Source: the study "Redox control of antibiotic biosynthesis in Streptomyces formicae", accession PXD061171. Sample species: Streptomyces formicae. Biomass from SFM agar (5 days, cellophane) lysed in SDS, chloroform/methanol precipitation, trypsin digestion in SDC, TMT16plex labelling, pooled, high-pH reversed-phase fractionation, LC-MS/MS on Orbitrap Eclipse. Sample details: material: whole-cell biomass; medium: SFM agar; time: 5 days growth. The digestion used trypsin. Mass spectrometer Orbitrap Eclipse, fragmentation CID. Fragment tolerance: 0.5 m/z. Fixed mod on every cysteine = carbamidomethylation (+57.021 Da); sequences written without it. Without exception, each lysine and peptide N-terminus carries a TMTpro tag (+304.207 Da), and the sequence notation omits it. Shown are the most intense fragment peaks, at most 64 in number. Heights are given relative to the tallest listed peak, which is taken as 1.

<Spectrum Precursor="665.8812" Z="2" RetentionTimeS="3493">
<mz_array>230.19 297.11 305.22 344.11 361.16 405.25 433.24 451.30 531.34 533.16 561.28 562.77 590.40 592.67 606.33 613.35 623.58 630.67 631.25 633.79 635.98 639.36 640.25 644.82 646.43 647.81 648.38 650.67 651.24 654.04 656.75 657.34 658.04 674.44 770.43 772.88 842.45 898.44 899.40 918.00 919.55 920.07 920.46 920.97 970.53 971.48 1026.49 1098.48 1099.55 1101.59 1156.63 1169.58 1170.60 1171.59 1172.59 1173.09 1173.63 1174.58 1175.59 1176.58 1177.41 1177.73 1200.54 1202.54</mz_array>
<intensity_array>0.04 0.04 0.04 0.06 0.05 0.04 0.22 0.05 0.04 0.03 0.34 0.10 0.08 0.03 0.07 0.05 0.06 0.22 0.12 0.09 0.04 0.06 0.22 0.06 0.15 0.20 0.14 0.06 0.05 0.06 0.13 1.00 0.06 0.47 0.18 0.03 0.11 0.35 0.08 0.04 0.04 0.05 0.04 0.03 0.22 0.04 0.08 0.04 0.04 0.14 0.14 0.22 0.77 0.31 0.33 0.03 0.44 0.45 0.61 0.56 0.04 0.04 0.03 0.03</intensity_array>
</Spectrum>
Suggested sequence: QQLPAQWR [99%]
Modifications: only the fixed ones | Molecular formula: C54[13C]7H96N16[15N]2O15 | Error: +0.0 ppm | Explained intensity: 39% | Bonds covered: 6 of 7 | From protein: Peptidase M20 domain-containing protein 2 (KY5_3422c, A0A291Q9G8) | Organism: Streptomyces formicae | Measured neutral mass: 1329.748 Da | Residues the ladder does not order: P4-A5
Peak assignments:
344.11 → y2-NH3
361.16 → y2
405.25 → a1
433.24 → b1
561.28 → b2
639.36 → y5-H2O
640.25 → y5-NH3
646.43 → a3
656.75 → precursor-H2O²⁺
657.34 → y5
674.44 → b3
770.43 → y6
842.45 → b5
898.44 → y7
899.40 → y7+i
970.53 → b6
971.48 → b6+i
1156.63 → b7